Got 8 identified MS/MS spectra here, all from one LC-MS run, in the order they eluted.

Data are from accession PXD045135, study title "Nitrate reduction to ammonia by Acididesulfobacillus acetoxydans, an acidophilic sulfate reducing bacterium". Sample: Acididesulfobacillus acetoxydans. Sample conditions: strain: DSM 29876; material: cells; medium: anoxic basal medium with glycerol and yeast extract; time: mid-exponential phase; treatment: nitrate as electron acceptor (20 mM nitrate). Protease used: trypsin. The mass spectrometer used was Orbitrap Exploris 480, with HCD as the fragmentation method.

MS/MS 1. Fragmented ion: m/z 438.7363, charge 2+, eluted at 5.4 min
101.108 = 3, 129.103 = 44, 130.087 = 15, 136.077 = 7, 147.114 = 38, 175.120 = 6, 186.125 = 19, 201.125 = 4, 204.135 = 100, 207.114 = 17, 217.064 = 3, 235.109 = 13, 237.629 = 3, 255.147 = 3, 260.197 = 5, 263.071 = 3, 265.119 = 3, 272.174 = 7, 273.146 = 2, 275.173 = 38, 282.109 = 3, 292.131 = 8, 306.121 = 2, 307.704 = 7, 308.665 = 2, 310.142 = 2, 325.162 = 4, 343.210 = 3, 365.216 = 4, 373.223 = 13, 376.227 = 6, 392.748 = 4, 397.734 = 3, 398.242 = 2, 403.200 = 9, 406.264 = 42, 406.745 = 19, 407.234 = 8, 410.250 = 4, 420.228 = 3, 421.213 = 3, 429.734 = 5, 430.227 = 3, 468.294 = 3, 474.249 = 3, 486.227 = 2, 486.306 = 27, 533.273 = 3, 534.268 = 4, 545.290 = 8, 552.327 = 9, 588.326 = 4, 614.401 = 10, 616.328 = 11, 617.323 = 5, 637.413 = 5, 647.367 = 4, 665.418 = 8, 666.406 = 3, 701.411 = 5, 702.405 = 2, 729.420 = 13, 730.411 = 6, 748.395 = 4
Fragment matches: Imm-K (101.11) | y(1) (175.12) | y(2)-NH3 (255.15) | b(2) (263.07) | y(2) (272.17) | y(5)++ (307.70) | y(6)++ (365.22) | y(3) (373.22) | prec-H2O++ (429.73) | prec-NH3++ (430.23) | y(4)-H2O (468.29) | y(4) (486.31) | y(5) (614.40) | y(6) (729.42)
Peptide: M[Oxidation]DKLTPR
Chance of being right: 99%
Mass error: +5.2 ppm
Explained intensity: 17%
Bonds covered: 6 of 6
Source protein: Uroporphyrinogen decarboxylase (DEACI_1566, A0A8S0VWI6)
Observed mass: 875.458 Da
Order not fixed by the main ion series: none

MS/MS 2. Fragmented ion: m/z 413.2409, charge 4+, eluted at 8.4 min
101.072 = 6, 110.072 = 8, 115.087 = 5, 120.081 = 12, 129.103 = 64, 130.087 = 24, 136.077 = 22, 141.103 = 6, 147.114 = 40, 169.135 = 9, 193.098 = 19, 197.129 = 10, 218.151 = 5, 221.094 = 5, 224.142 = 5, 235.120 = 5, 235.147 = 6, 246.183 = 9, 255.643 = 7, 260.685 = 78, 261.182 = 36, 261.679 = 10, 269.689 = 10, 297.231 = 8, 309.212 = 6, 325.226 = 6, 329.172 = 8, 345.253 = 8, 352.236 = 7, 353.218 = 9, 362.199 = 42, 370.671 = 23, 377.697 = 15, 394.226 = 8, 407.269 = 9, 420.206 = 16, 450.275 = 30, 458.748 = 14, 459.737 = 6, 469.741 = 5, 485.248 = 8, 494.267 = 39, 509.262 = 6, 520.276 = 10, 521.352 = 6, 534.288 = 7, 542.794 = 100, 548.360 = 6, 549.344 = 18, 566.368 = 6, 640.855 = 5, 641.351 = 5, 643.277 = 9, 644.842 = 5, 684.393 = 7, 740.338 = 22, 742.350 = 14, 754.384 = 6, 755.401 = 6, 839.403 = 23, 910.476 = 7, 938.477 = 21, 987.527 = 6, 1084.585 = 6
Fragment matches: a(1) (101.07) | y(1)-H2O (129.10) | y(1)-NH3 (130.09) | y(1) (147.11) | internal PV-CO (169.14) | internal PV (197.13) | b(2)-H2O (224.14) | y(2) (246.18) | internal KPV (325.23) | y(3) (345.25) | b(3)-H2O (352.24) | b(3)-NH3 (353.22) | y(10)+++ (362.20) | y(7)++ (394.23) | b(4)-NH3 (450.28) | y(8)++ (458.75) | y(9)++ (494.27) | y(10)++ (542.79) | b(5)-H2O (548.36) | b(5)-NH3 (549.34) | b(5) (566.37) | y(12)++ (640.86) | y(12)++ M+1 (641.35) | b(12)-NH3++ (644.84) | y(9) (987.53) | y(10) (1084.59)
Peptide: QLKPVPAENRGDVVK
Chance of being right: 99%
Mass error: +5.1 ppm
Explained intensity: 50%
Bonds covered: 8 of 14
Source protein: Flotillin, C-terminal domain protein (DEACI_0823, A0A8S0WWC2)
Observed mass: 1648.934 Da
Order not fixed by the main ion series: Q1-K3, P4-V5, N9-D12

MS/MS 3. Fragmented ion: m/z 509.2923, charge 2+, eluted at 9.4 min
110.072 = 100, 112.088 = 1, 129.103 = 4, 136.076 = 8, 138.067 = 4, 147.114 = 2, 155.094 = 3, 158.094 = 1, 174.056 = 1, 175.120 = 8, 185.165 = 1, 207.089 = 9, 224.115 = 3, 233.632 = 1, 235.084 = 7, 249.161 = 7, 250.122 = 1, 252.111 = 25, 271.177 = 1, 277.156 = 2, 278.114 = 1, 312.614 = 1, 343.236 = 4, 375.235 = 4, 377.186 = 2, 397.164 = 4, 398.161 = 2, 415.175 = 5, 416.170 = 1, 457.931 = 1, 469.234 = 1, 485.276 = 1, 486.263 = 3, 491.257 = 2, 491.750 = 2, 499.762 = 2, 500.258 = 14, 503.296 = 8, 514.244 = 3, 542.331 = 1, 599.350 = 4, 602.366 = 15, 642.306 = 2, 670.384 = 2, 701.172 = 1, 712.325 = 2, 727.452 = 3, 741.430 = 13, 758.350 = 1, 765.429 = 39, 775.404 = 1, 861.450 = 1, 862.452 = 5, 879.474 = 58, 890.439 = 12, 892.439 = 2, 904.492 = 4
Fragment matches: y(1)-H2O (129.10) | Imm-Y (136.08) | y(1) (147.11) | a(2) (249.16) | b(2) (277.16) | y(3) (343.24) | y(5) (542.33) | y(6) (670.38) | y(7) (741.43) | y(8) (904.49)
Peptide: LYAQAQPVK
Chance of being right: 90%
Mass error: +4.5 ppm
Explained intensity: 11%
Bonds covered: 6 of 8
Source protein: Histidine--tRNA ligase (hisS, A0A8S0WYW9)
Observed mass: 1016.570 Da
Order not fixed by the main ion series: A5-Q6, P7-V8
Apparently also in the isolation window: HNYVQSIR [z=2] - y(1) (175.12) | b(2) (252.11) | y(3) (375.24) | b(3) (415.18) | y(4) (503.30) | b(4) (514.24) | y(5) (602.37) | b(5) (642.31) | y(6) (765.43) | y(7) (879.47)

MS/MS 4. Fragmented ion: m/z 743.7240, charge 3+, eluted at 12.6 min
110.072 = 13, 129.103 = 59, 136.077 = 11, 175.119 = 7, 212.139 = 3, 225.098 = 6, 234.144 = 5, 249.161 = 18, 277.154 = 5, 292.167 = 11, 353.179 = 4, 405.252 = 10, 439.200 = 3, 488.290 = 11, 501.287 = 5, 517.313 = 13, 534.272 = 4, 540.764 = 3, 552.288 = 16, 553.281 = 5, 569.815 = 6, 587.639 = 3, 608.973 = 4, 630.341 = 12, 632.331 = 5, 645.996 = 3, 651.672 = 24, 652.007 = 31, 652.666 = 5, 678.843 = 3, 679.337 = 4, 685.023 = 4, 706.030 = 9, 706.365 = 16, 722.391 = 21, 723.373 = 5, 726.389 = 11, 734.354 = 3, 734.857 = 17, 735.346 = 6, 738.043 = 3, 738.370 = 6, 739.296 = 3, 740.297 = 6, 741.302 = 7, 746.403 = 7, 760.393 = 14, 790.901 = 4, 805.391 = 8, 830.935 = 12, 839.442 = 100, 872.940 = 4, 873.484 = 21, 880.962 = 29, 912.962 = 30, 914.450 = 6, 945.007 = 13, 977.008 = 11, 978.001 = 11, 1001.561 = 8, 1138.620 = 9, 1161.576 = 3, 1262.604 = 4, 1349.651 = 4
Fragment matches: Imm-H (110.07) | Imm-Y (136.08) | y(1) (175.12) | a(2) (249.16) | b(2) (277.15) | internal YK (292.17) | b(3) (405.25) | internal YKM[Oxidation] (439.20) | b(4)-CH4SO (488.29) | y(8)++ (501.29) | y(4) (517.31) | b(4)-H2O (534.27) | b(4) (552.29) | y(9)++ (569.82) | y(15)+++ (608.97) | y(5) (632.33) | y(16)+++ (651.67) | y(16)+++ M+1 (652.01) | b(11)++ (678.84) | prec-CH4SO+++ (722.39) | y(12)++ (726.39) | prec-NH3+++ (738.04) | y(6) (760.39) | y(13)++ (790.90) | y(14)-NH3++ (830.94) | y(14)++ (839.44) | y(7) (873.48) | y(15)++ (912.96) | y(16)-CH4SO++ (945.01) | y(16)++ (977.01) | y(8) (1001.56) | y(9) (1138.62)
Peptide: LYKM[Oxidation]PENAQHKLQDTLQR
Chance of being right: 99%
Mass error: +5.8 ppm
Explained intensity: 63%
Bonds covered: 12 of 17
Source protein: Stage IV sporulation protein A (DEACI_2607, A0A8S0Y3G1)
Observed mass: 2228.150 Da
Order not fixed by the main ion series: L1-Y2, N7-Q9, T15-Q17

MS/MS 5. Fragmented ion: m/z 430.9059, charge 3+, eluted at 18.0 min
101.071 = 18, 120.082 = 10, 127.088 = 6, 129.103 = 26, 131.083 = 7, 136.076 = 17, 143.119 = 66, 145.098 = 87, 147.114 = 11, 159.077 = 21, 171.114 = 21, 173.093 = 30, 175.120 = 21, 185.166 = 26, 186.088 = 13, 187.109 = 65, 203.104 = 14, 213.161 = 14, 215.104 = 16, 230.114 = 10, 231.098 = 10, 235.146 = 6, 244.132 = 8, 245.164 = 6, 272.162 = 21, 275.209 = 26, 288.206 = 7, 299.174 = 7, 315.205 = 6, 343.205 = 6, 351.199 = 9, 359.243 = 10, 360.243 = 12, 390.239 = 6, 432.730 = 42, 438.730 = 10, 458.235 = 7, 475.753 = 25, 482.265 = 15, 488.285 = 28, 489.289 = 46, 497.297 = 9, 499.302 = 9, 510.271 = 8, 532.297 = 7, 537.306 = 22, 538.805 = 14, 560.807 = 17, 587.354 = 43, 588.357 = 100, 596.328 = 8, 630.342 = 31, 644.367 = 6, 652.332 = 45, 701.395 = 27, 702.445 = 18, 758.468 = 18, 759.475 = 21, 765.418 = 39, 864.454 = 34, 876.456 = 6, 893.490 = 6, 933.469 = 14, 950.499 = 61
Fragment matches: Imm-F (120.08) | Imm-Y (136.08) | y(1) (175.12) | a(2) (187.11) | b(2) (215.10) | y(6)++ (351.20) | y(7)++ (432.73) | y(8)++ (482.27) | y(4) (497.30) | y(9)++ (538.81) | y(5) (644.37) | y(6) (701.40) | y(7) (864.45)
Peptide: DVLVYGFGHKR
Chance of being right: 99%
Mass error: +6.0 ppm
Explained intensity: 21%
Bonds covered: 7 of 10
Source protein: CoB--CoM heterodisulfide reductase iron-sulfur subunit D (DEACI_0461, A0A8S0WE39)
Observed mass: 1289.696 Da
Order not fixed by the main ion series: D1-V2, G8-K10
Apparently also in the isolation window: TAGIGQIDFDKK [z=3] - y(1) (147.11) | b(2) (173.09) | b(3) (230.11) | y(2) (275.21) | y(3) (390.24) | y(4) (537.31) | y(5) (652.33) | y(6) (765.42) | y(8) (950.50)

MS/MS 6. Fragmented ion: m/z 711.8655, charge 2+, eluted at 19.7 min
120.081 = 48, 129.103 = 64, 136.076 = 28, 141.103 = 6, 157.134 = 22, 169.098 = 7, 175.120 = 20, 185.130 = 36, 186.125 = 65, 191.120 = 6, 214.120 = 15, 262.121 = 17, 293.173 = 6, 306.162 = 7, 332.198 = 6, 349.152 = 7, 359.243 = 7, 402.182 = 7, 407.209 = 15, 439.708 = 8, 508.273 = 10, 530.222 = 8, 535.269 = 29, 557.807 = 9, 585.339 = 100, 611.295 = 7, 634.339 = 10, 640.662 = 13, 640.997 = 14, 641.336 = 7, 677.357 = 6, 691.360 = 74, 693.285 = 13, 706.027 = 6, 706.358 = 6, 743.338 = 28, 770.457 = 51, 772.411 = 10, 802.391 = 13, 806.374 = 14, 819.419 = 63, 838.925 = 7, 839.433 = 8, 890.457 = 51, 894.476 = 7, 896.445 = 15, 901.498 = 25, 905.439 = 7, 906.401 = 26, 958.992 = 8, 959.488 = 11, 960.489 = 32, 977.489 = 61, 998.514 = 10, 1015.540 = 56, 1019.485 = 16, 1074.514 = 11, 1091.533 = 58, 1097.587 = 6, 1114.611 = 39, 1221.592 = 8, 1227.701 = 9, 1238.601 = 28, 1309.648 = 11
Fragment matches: Imm-F (120.08) | a(2) (157.13) | y(1) (175.12) | b(2) (185.13) | internal FN (262.12) | y(2) (306.16) | b(3) (332.20) | internal FNS (349.15) | y(3) (407.21) | y(4) (535.27) | y(11)-NH3++ (611.30) | y(5) (634.34) | y(6) (691.36) | y(7)-NH3 (802.39) | y(7) (819.42) | y(8) (890.46) | y(9) (977.49) | b(10)-H2O (998.51) | y(10)-NH3 (1074.51) | y(10) (1091.53) | y(11) (1238.60) | y(12) (1309.65)
Peptide: IAFNSAQGVQTMR
Chance of being right: 99%
Mass error: +5.6 ppm
Explained intensity: 43%
Bonds covered: 12 of 12
Source protein: Bacterial extracellular solute-binding protein (DEACI_4041, A0A8S0W5J7)
Observed mass: 1421.716 Da
Order not fixed by the main ion series: none
Apparently also in the isolation window: NVKDGNDYIVNMGKPEIAR [z=3] - b(2) (214.12) | y(3) (359.24) | y(5) (585.34) | b(7) (743.34) | y(7) (770.46) | y(8) (901.50) | b(8) (906.40) | y(9) (1015.54) | b(9) (1019.49) | y(10) (1114.61) | y(11) (1227.70)

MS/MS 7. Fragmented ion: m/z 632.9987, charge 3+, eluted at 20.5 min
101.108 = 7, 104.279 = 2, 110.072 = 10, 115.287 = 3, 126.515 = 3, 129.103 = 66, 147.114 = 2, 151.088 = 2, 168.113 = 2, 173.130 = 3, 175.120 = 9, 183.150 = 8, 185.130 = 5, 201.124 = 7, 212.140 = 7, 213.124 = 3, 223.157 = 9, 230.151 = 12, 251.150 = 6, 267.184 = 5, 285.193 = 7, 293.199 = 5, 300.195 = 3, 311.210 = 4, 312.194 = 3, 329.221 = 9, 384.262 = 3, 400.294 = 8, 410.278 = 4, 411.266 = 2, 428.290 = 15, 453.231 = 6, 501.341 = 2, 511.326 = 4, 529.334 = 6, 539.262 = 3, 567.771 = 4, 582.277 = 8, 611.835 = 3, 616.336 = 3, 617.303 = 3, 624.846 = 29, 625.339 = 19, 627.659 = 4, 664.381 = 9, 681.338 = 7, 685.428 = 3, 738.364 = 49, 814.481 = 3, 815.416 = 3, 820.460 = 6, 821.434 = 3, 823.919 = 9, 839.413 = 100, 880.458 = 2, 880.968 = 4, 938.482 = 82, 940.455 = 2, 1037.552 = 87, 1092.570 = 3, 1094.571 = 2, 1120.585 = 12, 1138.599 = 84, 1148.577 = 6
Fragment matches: Imm-K (101.11) | Imm-H (110.07) | y(1) (175.12) | a(2) (223.16) | b(2) (251.15) | b(9)++ (539.26) | b(10)++ (567.77) | b(11)++ (617.30) | y(5) (664.38) | y(14)-NH3++ (815.42) | y(7) (820.46) | y(14)++ (823.92) | y(15)++ (880.46) | b(8) (940.46)
Peptide: HIFDEIANHGVPTYKR
Chance of being right: 90%
Mass error: +5.3 ppm
Explained intensity: 10%
Bonds covered: 7 of 15
Source protein: Maebl (DEACI_1944, A0A8S0WQ07)
Observed mass: 1895.974 Da
Order not fixed by the main ion series: F3-N8, P12-K15
Apparently also in the isolation window: KTVVTGVEMFR [z=2] - b(2) (230.15) | b(3) (329.22) | b(4) (428.29) | y(3) (453.23) | b(5) (529.33) | y(5) (681.34) | b(7) (685.43) | y(6) (738.36) | y(7) (839.41) | y(8) (938.48) | y(9) (1037.55) | b(10) (1092.57) | y(10) (1138.60)

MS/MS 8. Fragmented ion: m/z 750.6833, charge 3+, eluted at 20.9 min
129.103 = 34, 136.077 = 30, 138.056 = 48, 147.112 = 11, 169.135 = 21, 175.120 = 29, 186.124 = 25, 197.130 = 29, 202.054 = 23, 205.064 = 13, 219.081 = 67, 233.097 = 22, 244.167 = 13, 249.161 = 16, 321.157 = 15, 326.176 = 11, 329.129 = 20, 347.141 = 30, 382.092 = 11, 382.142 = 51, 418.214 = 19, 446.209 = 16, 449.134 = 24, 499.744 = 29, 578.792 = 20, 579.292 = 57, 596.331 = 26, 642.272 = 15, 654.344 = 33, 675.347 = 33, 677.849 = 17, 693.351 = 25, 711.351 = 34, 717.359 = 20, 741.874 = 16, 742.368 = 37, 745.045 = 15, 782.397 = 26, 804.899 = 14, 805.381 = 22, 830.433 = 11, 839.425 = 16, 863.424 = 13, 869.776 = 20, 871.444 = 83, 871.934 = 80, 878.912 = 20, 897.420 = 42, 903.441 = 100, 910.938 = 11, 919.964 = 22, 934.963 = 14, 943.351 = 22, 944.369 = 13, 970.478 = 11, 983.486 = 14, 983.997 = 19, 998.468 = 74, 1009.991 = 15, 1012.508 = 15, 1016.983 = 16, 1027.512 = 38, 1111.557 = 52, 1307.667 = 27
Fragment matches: Imm-Y (136.08) | y(1) (175.12) | b(2) (219.08) | b(3) (382.14) | internal M[Oxidation]GED (449.13) | y(9)++ (499.74) | y(5)-NH3 (579.29) | y(5) (596.33) | b(5) (642.27) | y(12)++ (654.34) | y(6)-H2O (693.35) | y(6) (711.35) | y(7) (782.40) | y(15)++ (804.90) | y(8) (897.42) | y(17)++ (934.96) | b(8) (943.35) | y(9) (998.47) | y(10) (1111.56) | y(12) (1307.67)
Peptide: AM[Oxidation]YIM[Oxidation]GEDPVLTDADANHVR
Chance of being right: 99%
Mass error: +8.3 ppm
Explained intensity: 39%
Bonds covered: 11 of 19
Source protein: Formate dehydrogenase (DEACI_0613, A0A8S0WMR2)
Observed mass: 2249.028 Da
Order not fixed by the main ion series: A1-M2, I4-M5, G6-D8, P9-V10, A16-V19